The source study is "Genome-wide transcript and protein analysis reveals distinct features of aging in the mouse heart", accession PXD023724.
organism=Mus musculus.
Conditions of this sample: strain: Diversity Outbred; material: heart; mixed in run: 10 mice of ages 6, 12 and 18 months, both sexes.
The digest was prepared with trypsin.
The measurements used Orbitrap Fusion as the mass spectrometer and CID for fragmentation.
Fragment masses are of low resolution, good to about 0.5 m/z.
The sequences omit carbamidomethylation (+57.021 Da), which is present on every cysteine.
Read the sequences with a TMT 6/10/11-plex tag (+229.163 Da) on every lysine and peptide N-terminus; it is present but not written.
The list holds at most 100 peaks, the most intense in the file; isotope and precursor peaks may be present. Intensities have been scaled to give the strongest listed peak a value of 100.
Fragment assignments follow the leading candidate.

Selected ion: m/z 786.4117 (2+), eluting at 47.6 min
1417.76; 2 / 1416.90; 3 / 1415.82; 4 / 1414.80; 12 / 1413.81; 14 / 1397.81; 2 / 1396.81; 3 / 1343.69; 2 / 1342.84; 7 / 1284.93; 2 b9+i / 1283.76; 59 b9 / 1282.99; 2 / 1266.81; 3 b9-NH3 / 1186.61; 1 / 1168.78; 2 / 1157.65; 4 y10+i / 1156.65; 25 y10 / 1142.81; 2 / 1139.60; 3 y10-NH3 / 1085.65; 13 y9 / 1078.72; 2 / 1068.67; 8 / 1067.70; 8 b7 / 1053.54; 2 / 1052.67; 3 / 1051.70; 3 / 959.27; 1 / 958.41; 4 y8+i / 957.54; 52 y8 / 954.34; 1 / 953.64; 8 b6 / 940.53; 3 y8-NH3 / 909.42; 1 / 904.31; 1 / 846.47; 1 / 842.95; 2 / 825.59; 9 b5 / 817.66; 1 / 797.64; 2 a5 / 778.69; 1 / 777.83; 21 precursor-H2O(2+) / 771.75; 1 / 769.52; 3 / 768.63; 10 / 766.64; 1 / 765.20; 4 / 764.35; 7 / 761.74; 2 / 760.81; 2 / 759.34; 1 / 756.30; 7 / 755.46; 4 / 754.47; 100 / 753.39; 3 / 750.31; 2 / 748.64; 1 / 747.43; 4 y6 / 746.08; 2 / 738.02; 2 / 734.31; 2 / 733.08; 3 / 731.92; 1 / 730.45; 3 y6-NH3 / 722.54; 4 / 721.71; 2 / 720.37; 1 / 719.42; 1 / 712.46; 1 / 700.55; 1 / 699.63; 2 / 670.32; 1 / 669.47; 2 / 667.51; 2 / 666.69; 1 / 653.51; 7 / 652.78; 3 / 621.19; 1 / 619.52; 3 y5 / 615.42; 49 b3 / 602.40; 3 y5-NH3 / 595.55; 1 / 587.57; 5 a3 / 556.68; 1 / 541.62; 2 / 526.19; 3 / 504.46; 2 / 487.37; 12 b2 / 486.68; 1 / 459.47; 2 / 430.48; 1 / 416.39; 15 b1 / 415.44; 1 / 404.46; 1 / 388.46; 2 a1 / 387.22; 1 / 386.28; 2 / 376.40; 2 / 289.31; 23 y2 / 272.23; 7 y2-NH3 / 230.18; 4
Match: WAQPLQNTDNR
Chance of being right: 0.99
Modifications: only the fixed ones | Elemental formula: C65[13C]4H107N20[15N]O21 | Monoisotopic mass: 1570.8055 Da | Error: +2.1 ppm | Share of listed intensity explained: 54% | Bond coverage: 7 of 10 | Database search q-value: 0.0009 | From protein: EH domain-containing protein 4 (Ehd4, Q9EQP2) | Position in protein: 261-271 | Protein's organism: Mus musculus | Specificity: one end was not made by the enzyme | Residues whose order the peaks leave open: P4-L5, T8-D9, N10-R11